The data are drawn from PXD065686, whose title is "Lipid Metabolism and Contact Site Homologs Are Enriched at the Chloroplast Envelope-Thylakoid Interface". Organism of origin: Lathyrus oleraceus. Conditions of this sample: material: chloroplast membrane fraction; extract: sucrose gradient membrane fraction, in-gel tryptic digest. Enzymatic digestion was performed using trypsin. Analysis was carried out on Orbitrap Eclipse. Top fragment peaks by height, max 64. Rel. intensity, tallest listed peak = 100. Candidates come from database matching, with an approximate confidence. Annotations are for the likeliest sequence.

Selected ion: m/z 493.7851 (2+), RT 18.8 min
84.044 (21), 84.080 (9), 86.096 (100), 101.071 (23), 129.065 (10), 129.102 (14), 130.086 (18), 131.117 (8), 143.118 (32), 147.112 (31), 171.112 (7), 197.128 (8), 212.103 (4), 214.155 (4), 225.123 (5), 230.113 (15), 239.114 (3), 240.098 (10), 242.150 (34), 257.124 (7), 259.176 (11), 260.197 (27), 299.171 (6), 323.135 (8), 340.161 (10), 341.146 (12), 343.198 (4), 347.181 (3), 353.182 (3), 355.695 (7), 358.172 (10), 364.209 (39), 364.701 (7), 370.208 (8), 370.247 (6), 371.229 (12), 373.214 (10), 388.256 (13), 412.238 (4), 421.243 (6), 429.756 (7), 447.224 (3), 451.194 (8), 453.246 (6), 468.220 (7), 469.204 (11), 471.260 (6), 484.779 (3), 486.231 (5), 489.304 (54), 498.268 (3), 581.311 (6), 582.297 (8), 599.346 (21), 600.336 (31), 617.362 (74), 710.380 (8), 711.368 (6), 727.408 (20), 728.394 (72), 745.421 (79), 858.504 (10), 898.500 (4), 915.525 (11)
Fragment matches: [(84.04, "imm Q-NH3"), (84.08, "imm K-NH3"), (86.10, "imm L/I"), (101.07, "a2"), (129.07, "b2"), (129.10, "y1-H2O"), (130.09, "y1-NH3"), (143.12, "int(GL-CO)"), (147.11, "y1"), (171.11, "int(GL)"), (212.10, "int(QT-H2O)"), (214.16, "a3"), (230.11, "int(QT)"), (242.15, "b3"), (257.12, "int(QQ)"), (260.20, "y2"), (299.17, "int(GLQ)"), (340.16, "int(QQT-H2O)"), (343.20, "int(TQI)"), (353.18, "b4-NH3"), (358.17, "int(QQT)"), (364.21, "y6-H2O²⁺"), (364.70, "y6-NH3²⁺"), (370.21, "b4"), (370.25, "y3-H2O"), (371.23, "y3-NH3"), (373.21, "y6²⁺"), (388.26, "y3"), (421.24, "y7-NH3²⁺"), (429.76, "y7²⁺"), (484.78, "parent-H2O²⁺"), (486.23, "int(QQTQ)"), (489.30, "y4"), (498.27, "b5"), (599.35, "y5-H2O"), (600.34, "y5-NH3"), (617.36, "y5"), (727.41, "y6-H2O"), (728.39, "y6-NH3"), (745.42, "y6"), (858.50, "y7"), (898.50, "y8-NH3"), (915.53, "y8")]
Sequences that fit:
- AGLQQTQIK, 99%
Modified residues: none
Monoisotopic mass: 985.5556 Da
Precursor mass error: +0.0 ppm
Intensity explained: 86%
Bond coverage: 8 of 8
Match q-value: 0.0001
Source protein: monogalactosyldiacylglycerol synthase (KIW84_060695, A0A9D4W2X5)
Observed mass: 985.556 Da
Residues whose order the peaks leave open: none